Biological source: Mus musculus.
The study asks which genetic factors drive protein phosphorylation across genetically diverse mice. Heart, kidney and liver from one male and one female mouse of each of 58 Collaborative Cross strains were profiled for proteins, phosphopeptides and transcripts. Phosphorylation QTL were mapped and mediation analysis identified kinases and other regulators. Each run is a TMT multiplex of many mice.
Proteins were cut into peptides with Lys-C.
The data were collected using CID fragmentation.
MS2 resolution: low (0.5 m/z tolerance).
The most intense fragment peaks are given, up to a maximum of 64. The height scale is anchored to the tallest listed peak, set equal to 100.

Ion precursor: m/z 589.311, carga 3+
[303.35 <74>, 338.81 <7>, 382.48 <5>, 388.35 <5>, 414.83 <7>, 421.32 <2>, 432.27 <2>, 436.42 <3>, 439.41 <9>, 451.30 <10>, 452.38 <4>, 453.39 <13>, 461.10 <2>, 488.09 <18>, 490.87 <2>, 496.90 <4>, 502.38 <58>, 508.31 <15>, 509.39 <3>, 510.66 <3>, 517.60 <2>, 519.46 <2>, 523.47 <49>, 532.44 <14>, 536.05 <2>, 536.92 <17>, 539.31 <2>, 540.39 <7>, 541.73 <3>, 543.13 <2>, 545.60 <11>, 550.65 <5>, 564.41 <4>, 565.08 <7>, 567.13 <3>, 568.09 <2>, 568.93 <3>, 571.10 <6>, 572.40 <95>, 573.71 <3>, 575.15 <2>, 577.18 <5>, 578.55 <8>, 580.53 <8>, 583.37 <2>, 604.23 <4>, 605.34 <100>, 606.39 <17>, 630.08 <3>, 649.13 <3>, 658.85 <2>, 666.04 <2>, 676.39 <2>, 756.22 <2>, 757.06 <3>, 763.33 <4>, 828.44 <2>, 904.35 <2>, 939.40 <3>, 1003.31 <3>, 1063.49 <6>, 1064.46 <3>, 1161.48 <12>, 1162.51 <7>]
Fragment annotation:
- 451.30: y1+
- 508.31: y2+
- 605.34: y3+
- 303.35: y3++
- 676.39: y4+
- 763.33: y5+
- 666.04: y10++
- 436.42: b1+
- 904.35: b5+
- 1003.31: b6+
- 502.38: b6++
- 545.60: b7++
- 1161.48: b8+
- 453.39: b6-H3PO4++
- 496.90: b7-H3PO4++
- 536.92: b7-H2O++
- 1063.49: b8-H3PO4+
- 532.44: b8-H3PO4++
- 572.40: b8-H2O++
- 452.38: y1+ isotope
- 509.39: y2+ isotope
- 606.39: y3+ isotope
- 1064.46: b8-H3PO4+ isotope
- 1162.51: b8+ isotope
Possible identities:
1. [+304.2071]-MPS[+79.9663]FGVSAPGK[+304.2071]: confident
Mods: a TMTpro tag on the N-terminus, phosphorylation on S3 and a TMTpro tag on K11
Chemical formula: C64[13C]14H127N14[15N]4O23PS
Calculated mass: 1764.9131 Da
Share of listed intensity explained: 69%
Cleavages seen: 7 of 10
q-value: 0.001
Source protein: AHNAK nucleoprotein 2 (Ahnak2, A0A7N9VR94)
Organism: Mus musculus
Measured neutral mass: 1764.911 Da
Residues the ladder does not order: P2-G5